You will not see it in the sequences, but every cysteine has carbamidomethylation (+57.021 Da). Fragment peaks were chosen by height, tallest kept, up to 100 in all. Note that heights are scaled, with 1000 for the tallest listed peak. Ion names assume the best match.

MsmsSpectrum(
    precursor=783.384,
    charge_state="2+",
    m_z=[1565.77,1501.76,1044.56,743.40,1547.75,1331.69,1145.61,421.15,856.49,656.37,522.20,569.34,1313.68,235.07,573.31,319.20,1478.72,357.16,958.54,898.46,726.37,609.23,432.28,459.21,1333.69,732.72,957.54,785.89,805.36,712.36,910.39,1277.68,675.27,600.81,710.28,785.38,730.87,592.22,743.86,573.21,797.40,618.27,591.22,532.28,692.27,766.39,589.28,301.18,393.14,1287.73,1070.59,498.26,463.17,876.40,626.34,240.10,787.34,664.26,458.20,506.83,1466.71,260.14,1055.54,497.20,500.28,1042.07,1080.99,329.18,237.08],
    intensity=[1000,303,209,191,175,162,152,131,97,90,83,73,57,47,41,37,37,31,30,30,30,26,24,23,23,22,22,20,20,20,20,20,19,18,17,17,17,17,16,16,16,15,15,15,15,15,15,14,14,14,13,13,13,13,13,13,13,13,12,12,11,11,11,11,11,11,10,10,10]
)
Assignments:
m/z 1565.77: parent
m/z 1044.56: y10
m/z 743.40: y7
m/z 1331.69: y12
m/z 1145.61: y11
m/z 421.15: b3
m/z 856.49: y8
m/z 656.37: y6
m/z 522.20: b4
m/z 569.34: y5
m/z 1313.68: y12-H2O
m/z 235.07: b2
m/z 573.31: y11++
m/z 319.20: y3
m/z 1478.72: y13
m/z 357.16: b3-CH4SO
m/z 726.37: y7-NH3
m/z 609.23: b5
m/z 432.28: y4
m/z 957.54: y9
m/z 805.36: b7-H2O
m/z 910.39: b8
m/z 710.28: b6
m/z 730.87: y13-H2O++
m/z 591.22: b5-H2O
m/z 692.27: b6-H2O
m/z 301.18: y3-H2O
m/z 458.20: b4-CH4SO
First choice: SM[+15.9949]WTSTISSHLATK
Assignment confidence: 0.99
Mods: oxidation on M2; Chemical formula: C67H108N18O23S; Calculated monoisotopic mass: 1564.7555 Da; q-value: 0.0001; From protein: Dihydropteridine reductase (Qdpr, Q8BVI4); Position in protein: 108-121; Taxon: Mus musculus; Measured neutral mass: 1564.753 Da; Peptide ends: one end was not made by the enzyme

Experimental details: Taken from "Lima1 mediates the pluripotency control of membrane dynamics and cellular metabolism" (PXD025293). Taxonomy: Mus musculus. Sample details: treatment: proximity-dependent biotinylation of Lima1 interactors; extract: anti-biotin antibody enrichment of biotinylated peptides. The peptides come from proteins digested with trypsin. Spectrometer: timsTOF Pro. The peak lists were processed by MaxQuant, which moves fragments of known charge to their 1+ m/z.